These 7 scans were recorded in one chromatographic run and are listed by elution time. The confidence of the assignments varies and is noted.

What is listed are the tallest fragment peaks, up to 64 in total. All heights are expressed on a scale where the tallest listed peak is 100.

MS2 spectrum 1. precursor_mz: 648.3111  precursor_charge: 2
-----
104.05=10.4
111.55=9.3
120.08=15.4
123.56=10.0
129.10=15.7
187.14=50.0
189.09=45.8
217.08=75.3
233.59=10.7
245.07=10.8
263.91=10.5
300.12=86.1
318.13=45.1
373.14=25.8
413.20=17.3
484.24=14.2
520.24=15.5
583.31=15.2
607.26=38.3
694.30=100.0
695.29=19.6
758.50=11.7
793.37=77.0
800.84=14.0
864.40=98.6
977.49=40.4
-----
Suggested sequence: SETIAVSSGSGDGK via the M+1 peak
Probability: 99%
Other possibilities: none found
Backbone bonds with an ion: 7 of 13
From protein: Acyl-CoA dehydrogenase family member 11 (DDB_G0270352, Q55BV1)
Matched peaks: {"y1-H2O": 129.10, "a2": 189.09, "b2": 217.08, "b3-H2O": 300.12, "b3": 318.13, "b4-H2O": 413.20, "b5-H2O": 484.24, "y6": 520.24, "b6-H2O": 583.31, "y7": 607.26, "y8": 694.30, "y9": 793.37, "y10": 864.40, "y11": 977.49}

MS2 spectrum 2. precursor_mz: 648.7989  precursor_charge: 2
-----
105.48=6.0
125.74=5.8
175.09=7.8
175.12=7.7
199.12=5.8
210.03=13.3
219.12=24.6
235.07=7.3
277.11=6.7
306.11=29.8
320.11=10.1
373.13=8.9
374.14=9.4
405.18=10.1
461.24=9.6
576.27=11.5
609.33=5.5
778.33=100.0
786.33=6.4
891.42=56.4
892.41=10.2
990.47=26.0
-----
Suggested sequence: ASM[Oxidation]VLSDDAQSR via the M+1 peak
Probability: 99%
Other possibilities: none found
Backbone bonds with an ion: 6 of 11
From protein: Coactosin (DDB_G0277615, Q75JY8)
Matched peaks: {"y1": 175.12, "int SM[Oxidation]": 235.07, "b3": 306.11, "b4": 405.18, "y4": 461.24, "y5": 576.27, "y7": 778.33, "y8": 891.42, "y9": 990.47}

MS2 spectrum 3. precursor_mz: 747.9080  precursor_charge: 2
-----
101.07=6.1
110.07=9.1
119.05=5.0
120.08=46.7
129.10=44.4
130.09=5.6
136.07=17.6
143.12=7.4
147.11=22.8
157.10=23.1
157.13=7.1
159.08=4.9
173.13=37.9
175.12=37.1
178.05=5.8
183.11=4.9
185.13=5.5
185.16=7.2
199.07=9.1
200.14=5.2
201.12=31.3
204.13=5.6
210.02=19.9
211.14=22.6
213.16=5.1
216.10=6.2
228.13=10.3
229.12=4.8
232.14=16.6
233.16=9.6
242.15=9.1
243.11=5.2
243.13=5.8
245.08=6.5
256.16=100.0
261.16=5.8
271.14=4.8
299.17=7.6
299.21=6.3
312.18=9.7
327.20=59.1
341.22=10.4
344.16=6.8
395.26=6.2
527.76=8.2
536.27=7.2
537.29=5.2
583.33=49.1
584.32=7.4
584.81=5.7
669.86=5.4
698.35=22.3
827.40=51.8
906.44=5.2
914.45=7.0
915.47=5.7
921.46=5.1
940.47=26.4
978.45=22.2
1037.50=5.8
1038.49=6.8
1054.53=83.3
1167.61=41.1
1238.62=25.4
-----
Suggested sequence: GVVAINLEDGTIHR via the M+1 peak
Probability: 99%
Other possibilities: none found
Backbone bonds with an ion: 10 of 13
From protein: Succinate dehydrogenase [ubiquinone] flavoprotein subunit, mitochondrial (sdhA, Q9U3X4)
Matched peaks: {"immonium H": 110.07, "a2": 129.10, "b2": 157.10, "int AI-CO": 157.13, "int GT": 159.08, "y1": 175.12, "int AI": 185.13, "int IN-CO": 200.14, "int IN": 228.13, "int LE": 243.13, "int ED": 245.08, "b3": 256.16, "int AIN": 299.17, "a4": 299.21, "y2": 312.18, "b4": 327.20, "int INL": 341.22, "y9(2+)": 527.76, "y5": 583.33, "y6": 698.35, "y7": 827.40, "y8": 940.47, "y9-NH3": 1037.50, "y9": 1054.53, "y10": 1167.61}

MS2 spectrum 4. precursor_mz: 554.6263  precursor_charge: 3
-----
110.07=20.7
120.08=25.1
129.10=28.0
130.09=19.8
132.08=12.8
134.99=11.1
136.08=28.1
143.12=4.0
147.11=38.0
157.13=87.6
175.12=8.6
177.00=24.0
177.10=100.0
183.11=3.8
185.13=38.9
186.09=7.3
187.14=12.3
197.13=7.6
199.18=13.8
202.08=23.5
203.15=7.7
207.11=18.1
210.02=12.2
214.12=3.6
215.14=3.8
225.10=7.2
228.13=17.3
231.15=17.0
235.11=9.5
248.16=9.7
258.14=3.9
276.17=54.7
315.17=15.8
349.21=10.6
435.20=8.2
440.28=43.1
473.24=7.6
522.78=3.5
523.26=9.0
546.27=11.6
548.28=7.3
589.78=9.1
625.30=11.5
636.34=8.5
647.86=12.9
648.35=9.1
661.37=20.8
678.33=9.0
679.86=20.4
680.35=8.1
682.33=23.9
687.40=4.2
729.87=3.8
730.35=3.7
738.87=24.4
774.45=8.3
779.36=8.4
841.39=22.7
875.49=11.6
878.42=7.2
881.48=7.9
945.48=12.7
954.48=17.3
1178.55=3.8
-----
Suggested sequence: ALLNASHLYEEATTK via the M+1 peak
Probability: 99%
Other possibilities: none found
Backbone bonds with an ion: 11 of 14
From protein: Dihydrolipoyl dehydrogenase, mitochondrial (lpd, Q54EW8)
Matched peaks: {"immonium H": 110.07, "y1-H2O": 129.10, "y1-NH3": 130.09, "immonium Y": 136.08, "y1": 147.11, "a2": 157.13, "b2": 185.13, "y2": 248.16, "y3": 349.21, "y9(2+)": 546.27, "precursor-H2O(3+)": 548.28, "y10(2+)": 589.78, "y11(2+)": 625.30, "y6": 678.33, "y12(2+)": 682.33, "y13-NH3(2+)": 730.35, "y13(2+)": 738.87, "y7": 841.39, "y8": 954.48, "y10": 1178.55}

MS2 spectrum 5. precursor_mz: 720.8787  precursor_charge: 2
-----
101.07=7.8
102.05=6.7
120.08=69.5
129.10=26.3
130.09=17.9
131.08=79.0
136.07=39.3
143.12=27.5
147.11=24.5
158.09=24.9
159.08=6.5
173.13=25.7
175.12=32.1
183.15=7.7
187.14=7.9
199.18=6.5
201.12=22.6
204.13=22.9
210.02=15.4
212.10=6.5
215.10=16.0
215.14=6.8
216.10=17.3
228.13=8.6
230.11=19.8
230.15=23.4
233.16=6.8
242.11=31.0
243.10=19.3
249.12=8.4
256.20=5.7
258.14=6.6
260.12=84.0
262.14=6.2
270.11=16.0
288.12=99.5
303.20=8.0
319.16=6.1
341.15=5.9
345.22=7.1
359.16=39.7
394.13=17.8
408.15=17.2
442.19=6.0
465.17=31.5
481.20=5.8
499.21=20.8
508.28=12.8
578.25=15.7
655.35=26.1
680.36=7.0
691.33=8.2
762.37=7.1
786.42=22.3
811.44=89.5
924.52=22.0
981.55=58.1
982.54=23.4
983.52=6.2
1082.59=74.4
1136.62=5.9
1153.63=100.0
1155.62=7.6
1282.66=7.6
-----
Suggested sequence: [Carbamidomethyl]-TEATGLGVFYGIR
Probability: 60%
Other possibilities: TE[Carbamidomethyl]ATGLGVFYGIR (confidence 25%); none of these (confidence 15%)
From protein: Glutamate dehydrogenase, mitochondrial (gluD, Q54KB7)
Matched peaks (top candidate): {"immonium E": 102.05, "immonium F": 120.08, "a1": 131.08, "immonium Y": 136.07, "y1-NH3": 158.09, "b1": 159.08, "y1": 175.12, "int ATG-H2O": 212.10, "int GLG": 228.13, "int ATG": 230.11, "a2": 260.12, "b2-H2O": 270.11, "b2": 288.12, "b3-H2O": 341.15, "y3": 345.22, "b3": 359.16, "b4-H2O": 442.19, "b5-H2O": 499.21, "y4": 508.28, "y5": 655.35, "y7": 811.44, "y8": 924.52, "y9": 981.55, "y10": 1082.59, "y11-NH3": 1136.62, "y11": 1153.63, "y12": 1282.66}

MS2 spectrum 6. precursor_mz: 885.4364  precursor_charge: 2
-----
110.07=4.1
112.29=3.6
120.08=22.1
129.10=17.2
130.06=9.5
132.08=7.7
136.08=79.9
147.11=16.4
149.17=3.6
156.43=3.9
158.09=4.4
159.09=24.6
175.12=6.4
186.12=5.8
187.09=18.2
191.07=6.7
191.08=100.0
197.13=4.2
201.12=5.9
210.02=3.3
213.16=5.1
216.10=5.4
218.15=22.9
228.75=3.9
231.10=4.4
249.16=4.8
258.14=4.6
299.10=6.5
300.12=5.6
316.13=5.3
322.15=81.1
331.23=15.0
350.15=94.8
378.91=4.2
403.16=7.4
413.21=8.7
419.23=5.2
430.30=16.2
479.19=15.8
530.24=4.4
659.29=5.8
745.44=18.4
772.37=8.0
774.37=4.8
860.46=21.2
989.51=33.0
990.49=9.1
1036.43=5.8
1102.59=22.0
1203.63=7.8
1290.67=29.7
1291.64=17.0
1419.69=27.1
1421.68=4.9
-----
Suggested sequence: YWESTLEDSLDVIAK via the M+1 peak
Probability: 99%
Other possibilities: none found
Backbone bonds with an ion: 11 of 14
From protein: Citrate synthase, mitochondrial (cs, Q553V1)
Matched peaks: {"y1-H2O": 129.10, "immonium Y": 136.08, "y1": 147.11, "immonium W": 159.09, "y2-NH3": 201.12, "int VI": 213.16, "y2": 218.15, "int WE": 316.13, "a2": 322.15, "y3": 331.23, "b2": 350.15, "y4": 430.30, "b3": 479.19, "y7": 745.44, "y8": 860.46, "y9": 989.51, "y10": 1102.59, "y11": 1203.63, "y12": 1290.67, "y13": 1419.69}

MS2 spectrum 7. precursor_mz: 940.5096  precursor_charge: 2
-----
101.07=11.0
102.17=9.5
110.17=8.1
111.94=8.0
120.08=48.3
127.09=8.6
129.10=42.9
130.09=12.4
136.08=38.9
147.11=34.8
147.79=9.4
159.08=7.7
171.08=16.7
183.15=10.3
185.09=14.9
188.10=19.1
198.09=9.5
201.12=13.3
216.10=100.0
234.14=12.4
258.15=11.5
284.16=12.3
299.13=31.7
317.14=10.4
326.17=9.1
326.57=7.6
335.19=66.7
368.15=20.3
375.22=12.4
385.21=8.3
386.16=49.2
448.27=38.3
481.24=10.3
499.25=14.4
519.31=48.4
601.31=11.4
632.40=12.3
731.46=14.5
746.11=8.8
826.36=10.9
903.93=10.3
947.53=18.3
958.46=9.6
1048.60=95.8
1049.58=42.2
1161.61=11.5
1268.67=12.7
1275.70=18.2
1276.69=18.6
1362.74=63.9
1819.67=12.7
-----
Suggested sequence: NTTSLSNITSEVIAITSK via the M+1 peak
Probability: 99%
Other possibilities: none found
Backbone bonds with an ion: 13 of 17
From protein: WD40 repeat-containing protein (wdr18, Q54IM3)
Matched peaks: {"y1-H2O": 129.10, "y1-NH3": 130.09, "y1": 147.11, "a2": 188.10, "b2-H2O": 198.09, "int SL": 201.12, "b2": 216.10, "y2": 234.14, "b3-H2O": 299.13, "b3": 317.14, "y3": 335.19, "b4-H2O": 386.16, "y4": 448.27, "b5-H2O": 499.25, "y5": 519.31, "y6": 632.40, "y7": 731.46, "y9": 947.53, "y10": 1048.60, "y12": 1275.70, "y13": 1362.74}

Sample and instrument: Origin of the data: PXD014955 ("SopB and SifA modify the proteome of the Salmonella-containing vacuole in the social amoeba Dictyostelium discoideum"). Species listed for the study: Dictyostelium discoideum and Salmonella enterica subsp. enterica serovar Typhimurium str. 14028S. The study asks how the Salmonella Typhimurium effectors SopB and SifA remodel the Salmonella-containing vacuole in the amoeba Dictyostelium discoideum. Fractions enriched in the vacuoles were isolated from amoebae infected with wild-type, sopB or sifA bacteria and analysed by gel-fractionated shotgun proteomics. Vacuole-enriched fractions run on NuPAGE 4-12% gel, each lane cut into 10 slices, reduced, alkylated, in-gel trypsin digestion, C18 desalting; nano-LC (EASY-nLC 1000, 15 cm C18, 30 min gradient) on Q Exactive Plus, DDA top-10 HCD. Sample details: fraction: gel slice 5. The peptides result from digestion with trypsin. Frag. method: HCD.